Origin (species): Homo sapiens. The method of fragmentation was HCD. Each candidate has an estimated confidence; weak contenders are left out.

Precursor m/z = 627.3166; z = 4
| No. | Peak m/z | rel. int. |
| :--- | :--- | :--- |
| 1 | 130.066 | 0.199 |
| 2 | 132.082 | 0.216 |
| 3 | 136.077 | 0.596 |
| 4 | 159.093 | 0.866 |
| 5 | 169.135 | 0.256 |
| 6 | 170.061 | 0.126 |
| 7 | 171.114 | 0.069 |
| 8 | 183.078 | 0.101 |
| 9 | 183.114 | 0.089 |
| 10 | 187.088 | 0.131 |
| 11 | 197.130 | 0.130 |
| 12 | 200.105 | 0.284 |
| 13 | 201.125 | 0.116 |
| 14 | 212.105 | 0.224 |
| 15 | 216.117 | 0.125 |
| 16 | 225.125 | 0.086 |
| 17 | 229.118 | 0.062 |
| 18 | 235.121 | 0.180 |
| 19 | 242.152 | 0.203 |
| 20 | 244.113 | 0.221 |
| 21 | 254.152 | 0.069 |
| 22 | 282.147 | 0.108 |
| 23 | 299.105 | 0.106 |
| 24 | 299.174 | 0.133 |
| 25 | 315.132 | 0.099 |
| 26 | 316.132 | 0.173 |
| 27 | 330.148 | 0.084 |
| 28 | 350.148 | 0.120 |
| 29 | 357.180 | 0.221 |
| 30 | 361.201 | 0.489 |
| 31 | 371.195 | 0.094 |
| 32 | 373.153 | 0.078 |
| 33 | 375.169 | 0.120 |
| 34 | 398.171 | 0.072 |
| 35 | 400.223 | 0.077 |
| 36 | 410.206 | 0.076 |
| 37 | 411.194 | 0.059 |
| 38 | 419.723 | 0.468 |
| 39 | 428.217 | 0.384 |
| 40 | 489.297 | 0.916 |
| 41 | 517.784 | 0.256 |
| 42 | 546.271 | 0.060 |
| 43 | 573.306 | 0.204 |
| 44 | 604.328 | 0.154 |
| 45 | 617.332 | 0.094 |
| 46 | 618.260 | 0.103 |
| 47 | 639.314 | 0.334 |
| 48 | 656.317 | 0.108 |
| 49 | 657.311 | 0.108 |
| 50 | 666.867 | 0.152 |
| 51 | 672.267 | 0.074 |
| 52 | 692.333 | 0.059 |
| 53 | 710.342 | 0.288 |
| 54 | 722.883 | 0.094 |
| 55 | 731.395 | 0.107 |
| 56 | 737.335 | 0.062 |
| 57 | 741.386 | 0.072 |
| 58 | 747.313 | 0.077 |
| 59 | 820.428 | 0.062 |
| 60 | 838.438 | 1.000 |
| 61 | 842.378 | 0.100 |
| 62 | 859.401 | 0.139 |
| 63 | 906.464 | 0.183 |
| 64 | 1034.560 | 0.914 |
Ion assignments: y3+ = 489.297 | y4+ = 604.328 | y5+ = 741.386 | y5++ = 371.195 | y6+ = 838.438 | y6++ = 419.723 | y8+ = 1034.560 | y8++ = 517.784 | y10++ = 617.332 | y11++ = 666.867 | y12++ = 731.395 | b2+ = 242.152 | b3+ = 357.180 | b4+ = 428.217 | b6+ = 639.314 | b8+ = 859.401 | y6-H2O+ = 820.428 | y9-NH3++ = 573.306 | b2-NH3+ = 225.125 | b4-H2O+ = 410.206 | b4-NH3+ = 411.194 | b8-NH3+ = 842.378 | a4+ = 400.223 | int(PV-CO) = 169.135 | int(VA) = 171.114 | int(PV) = 197.130 | int(AQ) = 200.105 | int(EV-CO) = 201.125 | int(PN) = 212.105 | int(EV) = 229.118 | int(PH) = 235.121 | int(VAQ) = 299.174 | int(QDA) = 315.132 | int(WE) = 316.132 | int(PHD) = 350.148 | int(GWE) = 373.153 | int(PNY) = 375.169 | int(DAPN) = 398.171 | int(PVPHD) = 546.271 | int(PHDWR) = 692.333 | int(PNYGWE) = 747.313 | imm Y = 136.077 | imm W = 159.093
Interpretation: IQDAPNYGWEVAQPVPHDWRK (near certain)
Precursor error: +7.3 ppm | Explained intensity: 76% | Bond coverage: 13 of 20 | Source protein: Thioredoxin reductase 2, mitochondrial (TXNRD2, Q9NNW7) | Residues: 107-127 | Organism: Homo sapiens